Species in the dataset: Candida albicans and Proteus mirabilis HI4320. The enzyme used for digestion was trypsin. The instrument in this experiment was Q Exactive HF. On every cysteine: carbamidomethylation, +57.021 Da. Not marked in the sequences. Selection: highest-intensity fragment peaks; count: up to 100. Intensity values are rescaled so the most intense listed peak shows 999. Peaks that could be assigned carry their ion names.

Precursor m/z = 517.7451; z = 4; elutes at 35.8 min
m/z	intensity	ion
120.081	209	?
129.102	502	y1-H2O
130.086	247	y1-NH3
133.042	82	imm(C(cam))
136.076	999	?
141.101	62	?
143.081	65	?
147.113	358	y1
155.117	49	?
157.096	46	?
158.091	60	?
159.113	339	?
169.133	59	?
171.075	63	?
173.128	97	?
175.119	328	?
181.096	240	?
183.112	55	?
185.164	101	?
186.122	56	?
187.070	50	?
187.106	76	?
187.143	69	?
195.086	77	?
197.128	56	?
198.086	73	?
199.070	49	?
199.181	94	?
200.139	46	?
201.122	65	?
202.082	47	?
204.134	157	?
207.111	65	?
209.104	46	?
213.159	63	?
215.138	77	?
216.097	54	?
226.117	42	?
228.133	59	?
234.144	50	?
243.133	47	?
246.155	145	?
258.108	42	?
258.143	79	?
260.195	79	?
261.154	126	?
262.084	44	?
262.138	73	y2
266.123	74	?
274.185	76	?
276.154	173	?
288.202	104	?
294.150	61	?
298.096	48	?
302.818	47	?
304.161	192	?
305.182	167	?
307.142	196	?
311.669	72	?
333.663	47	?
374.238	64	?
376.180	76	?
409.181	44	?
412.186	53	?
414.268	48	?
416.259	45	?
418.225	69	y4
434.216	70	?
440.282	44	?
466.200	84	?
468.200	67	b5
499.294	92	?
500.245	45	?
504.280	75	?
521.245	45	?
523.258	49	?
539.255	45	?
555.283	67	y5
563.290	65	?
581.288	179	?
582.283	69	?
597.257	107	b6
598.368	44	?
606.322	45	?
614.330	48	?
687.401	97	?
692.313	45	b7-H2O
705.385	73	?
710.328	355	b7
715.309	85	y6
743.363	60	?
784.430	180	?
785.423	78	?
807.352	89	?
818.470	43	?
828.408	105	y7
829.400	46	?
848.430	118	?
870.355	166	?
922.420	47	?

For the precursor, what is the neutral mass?
2066.951 Da, the result of (m/z minus 1.00728) times 4.

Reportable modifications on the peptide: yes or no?
Nope.

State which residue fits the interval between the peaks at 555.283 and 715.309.
Difference 160.026, in line with cysteine (C) with carbamidomethylation (residue mass 160.031).

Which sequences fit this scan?
MGAHAEIESNTVLCHGVDK
Posterior probability: 0.99